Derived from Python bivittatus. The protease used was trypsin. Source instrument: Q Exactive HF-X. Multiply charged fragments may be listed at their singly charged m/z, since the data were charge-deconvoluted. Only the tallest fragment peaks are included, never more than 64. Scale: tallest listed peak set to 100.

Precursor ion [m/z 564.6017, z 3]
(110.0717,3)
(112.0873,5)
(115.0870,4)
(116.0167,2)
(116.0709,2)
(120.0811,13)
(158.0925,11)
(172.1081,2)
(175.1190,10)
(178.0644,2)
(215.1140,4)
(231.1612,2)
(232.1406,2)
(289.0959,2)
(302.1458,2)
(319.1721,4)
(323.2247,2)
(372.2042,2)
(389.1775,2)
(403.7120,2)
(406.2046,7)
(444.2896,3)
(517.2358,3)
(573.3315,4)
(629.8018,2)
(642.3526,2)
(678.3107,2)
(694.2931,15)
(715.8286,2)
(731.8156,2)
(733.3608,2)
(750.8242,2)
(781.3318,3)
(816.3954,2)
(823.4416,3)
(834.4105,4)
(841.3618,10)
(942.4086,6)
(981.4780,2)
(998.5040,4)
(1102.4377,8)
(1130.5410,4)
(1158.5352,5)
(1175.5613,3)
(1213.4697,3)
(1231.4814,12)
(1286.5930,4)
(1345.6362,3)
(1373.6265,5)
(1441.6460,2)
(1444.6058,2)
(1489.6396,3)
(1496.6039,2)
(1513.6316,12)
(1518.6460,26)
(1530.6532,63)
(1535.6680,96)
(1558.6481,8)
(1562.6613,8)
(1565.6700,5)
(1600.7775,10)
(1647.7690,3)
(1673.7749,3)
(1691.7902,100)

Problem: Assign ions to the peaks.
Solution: 112.0873 = imm R-NH3, 120.0811 = imm F, 158.0925 = y1-NH3, 175.1190 = y1, 215.1140 = y2-NH3, 231.1612 = b1^2, 232.1406 = y2, 302.1458 = y3-NH3, 319.1721 = y3, 389.1775 = y4-NH3, 406.2046 = y4, 517.2358 = y5-NH3, 573.3315 = b2-NH3, 678.3107 = b8-H2O^2, 694.2931 = y6, 733.3608 = b3-NH3, 750.8242 = b10-NH3^2, 834.4105 = b4-NH3, 841.3618 = y7, 942.4086 = y8, 981.4780 = b5-NH3, 998.5040 = b5, 1102.4377 = y9, 1130.5410 = a6, 1158.5352 = b6, 1213.4697 = y10-H2O, 1231.4814 = y10, 1286.5930 = b7, 1345.6362 = a8, 1373.6265 = b8, 1691.7902 = precursor

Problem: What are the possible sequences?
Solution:
1. [+304.2071]-REC[+57.0215]TFC[+57.0215]QSSGR: very high, 99%